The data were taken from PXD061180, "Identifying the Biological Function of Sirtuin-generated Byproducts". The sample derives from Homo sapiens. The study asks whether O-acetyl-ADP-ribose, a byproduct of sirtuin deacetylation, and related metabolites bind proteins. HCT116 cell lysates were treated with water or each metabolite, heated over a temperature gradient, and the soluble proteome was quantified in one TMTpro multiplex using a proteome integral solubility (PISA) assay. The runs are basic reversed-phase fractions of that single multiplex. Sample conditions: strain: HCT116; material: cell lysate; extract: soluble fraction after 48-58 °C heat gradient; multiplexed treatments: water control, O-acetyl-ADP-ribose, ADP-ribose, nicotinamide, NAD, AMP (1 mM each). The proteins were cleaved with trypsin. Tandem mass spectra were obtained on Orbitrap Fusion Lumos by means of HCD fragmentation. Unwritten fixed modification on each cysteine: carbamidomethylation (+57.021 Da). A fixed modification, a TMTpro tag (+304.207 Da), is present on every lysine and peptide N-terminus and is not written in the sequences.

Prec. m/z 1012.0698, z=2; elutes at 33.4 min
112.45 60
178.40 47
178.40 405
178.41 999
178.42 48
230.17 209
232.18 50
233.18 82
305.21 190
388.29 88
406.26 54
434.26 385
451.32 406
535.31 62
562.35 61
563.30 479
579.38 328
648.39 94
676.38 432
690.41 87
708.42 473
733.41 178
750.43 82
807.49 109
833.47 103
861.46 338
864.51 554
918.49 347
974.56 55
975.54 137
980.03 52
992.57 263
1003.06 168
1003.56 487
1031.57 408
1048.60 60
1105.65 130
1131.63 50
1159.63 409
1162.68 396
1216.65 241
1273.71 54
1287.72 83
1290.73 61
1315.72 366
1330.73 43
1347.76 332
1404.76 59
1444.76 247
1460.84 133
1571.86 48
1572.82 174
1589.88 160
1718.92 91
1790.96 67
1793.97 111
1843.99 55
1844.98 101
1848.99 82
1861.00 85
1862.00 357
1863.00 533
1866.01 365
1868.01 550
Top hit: EELGQGLQGVEQK
Chance of being right: 99%
Mods: only the fixed ones
Calculated monoisotopic mass: 2022.1243 Da
Mass error: +0.4 ppm
Cleavages seen: 12 of 12
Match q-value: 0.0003
Protein: Cytoskeleton-associated protein 4 (CKAP4, Q07065)
Observed mass: 2022.125 Da
Residues whose order the peaks leave open: none
Explained peaks:
112.45 60 unknown
178.40 47 unknown
178.40 405 unknown
178.41 999 unknown
178.42 48 unknown
230.17 209 unknown
232.18 50 unknown
233.18 82 unknown
305.21 190 tag ion
388.29 88 unknown
406.26 54 a1
434.26 385 b1
451.32 406 y1
535.31 62 a2
562.35 61 y2-17
563.30 479 b2
579.38 328 y2
648.39 94 a3
676.38 432 b3
690.41 87 y3-18
708.42 473 y3
733.41 178 b4
750.43 82 unknown
807.49 109 y4
833.47 103 a5
861.46 338 b5
864.51 554 y5
918.49 347 b6
974.56 55 y6-18
975.54 137 y6-17
980.03 52 unknown
992.57 263 y6
1003.06 168 precursor-18^2
1003.56 487 precursor-17^2
1031.57 408 b7
1048.60 60 unknown
1105.65 130 y7
1131.63 50 a8
1159.63 409 b8
1162.68 396 y8
1216.65 241 b9
1273.71 54 y9-17
1287.72 83 a10
1290.73 61 y9
1315.72 366 b10
1330.73 43 y10-17
1347.76 332 y10
1404.76 59 unknown
1444.76 247 b11
1460.84 133 y11
1571.86 48 y12-18
1572.82 174 b12
1589.88 160 y12
1718.92 91 unknown
1790.96 67 unknown
1793.97 111 unknown
1843.99 55 unknown
1844.98 101 unknown
1848.99 82 unknown
1861.00 85 unknown
1862.00 357 unknown
1863.00 533 unknown
1866.01 365 unknown
1868.01 550 unknown